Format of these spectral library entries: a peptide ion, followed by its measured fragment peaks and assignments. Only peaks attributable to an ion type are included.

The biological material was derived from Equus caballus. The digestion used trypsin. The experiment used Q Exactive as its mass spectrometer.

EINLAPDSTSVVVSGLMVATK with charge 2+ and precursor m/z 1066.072
200.140 (29) [IN-CO internal] 213.087 (17) [PD internal]
215.139 (23) [a2] 225.124 (38) [b2-H2O]
228.135 (57) [IN internal] 243.134 (17) [b2]
248.161 (9) [y2] 299.172 (27) [NLA internal]
300.119 (12) [PDS internal] 319.198 (19) [y3]
339.166 (100) [b3-H2O] 357.177 (89) [b3]
418.265 (10) [y4] 442.266 (16) [a4]
452.248 (17) [b4-H2O] 470.261 (17) [b4]
549.308 (9) [y5] 587.267 (10) [PDSTSV internal]
719.410 (12) [y7] 806.446 (24) [y8]
905.517 (19) [y9] 1004.583 (24) [y10]
1590.844 (43) [y16]
Estimated probability: 99%